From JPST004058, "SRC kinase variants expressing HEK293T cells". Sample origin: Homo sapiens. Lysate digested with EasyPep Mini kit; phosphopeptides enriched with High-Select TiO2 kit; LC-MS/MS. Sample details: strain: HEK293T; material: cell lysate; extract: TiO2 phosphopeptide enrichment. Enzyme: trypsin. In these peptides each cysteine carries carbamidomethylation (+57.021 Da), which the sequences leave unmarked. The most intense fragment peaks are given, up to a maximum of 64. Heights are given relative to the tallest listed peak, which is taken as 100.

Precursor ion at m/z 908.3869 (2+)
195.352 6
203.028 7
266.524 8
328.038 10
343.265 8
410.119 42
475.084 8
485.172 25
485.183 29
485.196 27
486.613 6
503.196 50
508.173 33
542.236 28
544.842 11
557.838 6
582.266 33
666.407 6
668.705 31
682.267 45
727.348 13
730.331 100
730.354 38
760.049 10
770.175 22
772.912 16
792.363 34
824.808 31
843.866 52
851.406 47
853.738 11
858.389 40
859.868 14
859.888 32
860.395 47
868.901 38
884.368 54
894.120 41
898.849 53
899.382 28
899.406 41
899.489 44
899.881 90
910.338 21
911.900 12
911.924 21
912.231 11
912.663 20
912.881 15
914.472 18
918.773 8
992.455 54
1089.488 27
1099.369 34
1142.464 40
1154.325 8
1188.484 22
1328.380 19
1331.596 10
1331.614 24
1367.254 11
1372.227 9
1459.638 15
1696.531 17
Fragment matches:
* 730.331 = y12²⁺
* 899.881 = p-NH3²⁺
* 992.455 = y8
* 792.363 = y6
* 485.183 = b3
* 899.382 = p-H2O²⁺
* 1089.488 = y9
* 1459.638 = y12
* 1331.596 = y11
Possible sequences:
- IY(ph)QQNPEAYSHTER 90%
Modifications: phosphorylation on Y2; Chemical formula: C75H111N22O29P; Monoisotopic mass: 1814.7625 Da; Cleavages seen: 5 of 13; Protein: Xylulose kinase (XYLB, O75191); Species: Homo sapiens; Residues the ladder does not order: I1-Y2, Q4-N5, E7-A8, Y9-R14